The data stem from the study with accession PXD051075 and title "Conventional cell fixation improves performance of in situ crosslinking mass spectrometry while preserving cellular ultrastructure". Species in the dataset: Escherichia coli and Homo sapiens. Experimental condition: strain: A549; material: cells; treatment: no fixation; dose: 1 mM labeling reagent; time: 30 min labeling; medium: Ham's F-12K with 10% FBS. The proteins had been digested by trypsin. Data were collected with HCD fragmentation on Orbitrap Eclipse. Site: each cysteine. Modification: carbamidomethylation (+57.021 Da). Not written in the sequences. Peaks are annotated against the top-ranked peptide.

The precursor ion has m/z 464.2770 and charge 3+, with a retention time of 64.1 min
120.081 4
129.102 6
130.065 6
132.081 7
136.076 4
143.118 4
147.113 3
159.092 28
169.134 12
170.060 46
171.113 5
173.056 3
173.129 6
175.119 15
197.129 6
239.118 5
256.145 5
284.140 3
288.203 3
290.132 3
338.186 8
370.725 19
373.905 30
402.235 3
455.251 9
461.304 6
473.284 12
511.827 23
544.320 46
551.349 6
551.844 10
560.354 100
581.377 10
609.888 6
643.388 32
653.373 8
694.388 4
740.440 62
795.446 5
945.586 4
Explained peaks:
173.056	b2
175.119	y1
288.203	y2
373.905	y9+++
461.304	y7++
511.827	y8++
551.349	y9-H2O++
551.844	y9-NH3++
560.354	y9++
581.377	y5
609.888	y10++
Likeliest peptide: GDVPTK[Propionyl]RPPVLR [0.85]
Explained intensity: 37% | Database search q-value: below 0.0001 | Protein: Large ribosomal subunit protein eL8 (RPL7A, P62424) | Position in protein: 126-137 | Taxon: Homo sapiens | Residues whose order the peaks leave open: G1-D2, K6-R7, P8-V10